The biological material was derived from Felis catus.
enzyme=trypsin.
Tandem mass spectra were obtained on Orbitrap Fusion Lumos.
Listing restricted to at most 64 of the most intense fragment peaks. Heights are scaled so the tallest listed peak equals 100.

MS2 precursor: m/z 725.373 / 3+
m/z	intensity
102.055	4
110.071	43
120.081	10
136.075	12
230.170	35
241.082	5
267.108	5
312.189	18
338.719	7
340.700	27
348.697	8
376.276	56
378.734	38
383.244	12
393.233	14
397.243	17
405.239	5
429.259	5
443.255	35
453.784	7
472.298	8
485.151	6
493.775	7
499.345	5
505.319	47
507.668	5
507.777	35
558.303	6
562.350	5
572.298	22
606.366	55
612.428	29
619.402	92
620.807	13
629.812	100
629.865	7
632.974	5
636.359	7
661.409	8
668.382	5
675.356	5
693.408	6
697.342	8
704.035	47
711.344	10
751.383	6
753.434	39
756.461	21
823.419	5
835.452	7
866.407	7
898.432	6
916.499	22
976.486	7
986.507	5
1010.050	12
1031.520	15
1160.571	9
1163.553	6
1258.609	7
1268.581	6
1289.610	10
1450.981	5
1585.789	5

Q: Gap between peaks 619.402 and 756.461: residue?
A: A difference of 137.059 is observed; it matches histidine (H), residue mass 137.059.

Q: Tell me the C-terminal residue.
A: Lysine (K)

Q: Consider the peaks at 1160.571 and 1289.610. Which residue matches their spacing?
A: The step is 129.039; glutamate (E) has residue mass 129.043 and matches it.

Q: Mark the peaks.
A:
376.276 y1
505.319 y2
606.366 y3
753.434 y4
916.499 y5
1031.520 y6
1160.571 y7
1289.610 y8
393.233 b1
619.402 b3
756.461 b4
378.734 b4++
443.255 b5++
507.777 b6++
572.298 b7++
1258.609 b8
629.812 b8++
711.344 b9++
620.807 b8-H2O++
267.108 internal-HE
102.055 imm. E
110.071 imm. H
120.081 imm. F
136.075 imm. Y
230.170 tag ion

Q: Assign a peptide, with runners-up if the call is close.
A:
1. (+229.16)-YLLHEEEDYFTEK(+229.16), 99%

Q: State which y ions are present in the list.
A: y1, y2, y3, y4, y5, y6, y7 and y8.

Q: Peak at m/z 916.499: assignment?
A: m/z 916.499 is identified as y5, representing the last 5 residues (YFTEK), charge 1+.

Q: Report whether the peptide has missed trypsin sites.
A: No, none.

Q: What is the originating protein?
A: Dihydroxyacetone phosphate acyltransferase (GNPAT, A0ABI7XL19), residues 586 to 598.